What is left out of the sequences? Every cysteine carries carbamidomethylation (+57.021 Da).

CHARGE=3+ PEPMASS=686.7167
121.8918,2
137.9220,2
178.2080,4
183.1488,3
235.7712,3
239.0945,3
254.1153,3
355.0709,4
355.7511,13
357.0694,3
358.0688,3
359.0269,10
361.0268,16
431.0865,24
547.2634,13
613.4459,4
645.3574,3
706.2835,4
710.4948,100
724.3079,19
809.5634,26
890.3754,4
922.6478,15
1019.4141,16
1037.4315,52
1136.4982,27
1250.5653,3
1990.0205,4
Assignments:
710.4948 → y6
1037.4315 → b12
1136.4982 → b13
809.5634 → y7
724.3079 → b9
1019.4141 → b12-H2O
922.6478 → y8
355.7511 → y6++
613.4459 → y5
890.3754 → b11-H2O
239.0945 → b6-H2O++
What it could be:
#1 DAGGHGGATPSEVLVPLVLLR 90%
Mods: none | Chemical formula: C91H152N26O28 | Mass error: +0.6 ppm | Explained intensity: 73% | Bond coverage: 6 of 20 | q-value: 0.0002 | Protein match: GPI ethanolamine phosphate transferase 2 isoform X1 (LOC113494691, A0A7E5VKR7) | Location: 291-311 | Taxon: Trichoplusia ni

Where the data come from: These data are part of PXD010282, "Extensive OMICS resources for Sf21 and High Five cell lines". The study covers Spodoptera frugiperda and Trichoplusia ni. The sample: strain: High Five; material: cells; extract: tryptic peptides, high pH reversed-phase prefractionated; method: MaxQuant Andromeda peak list, HCD FTMS. The protease used was trypsin. The software merged each recognised isotope cluster into one peak at charge 1.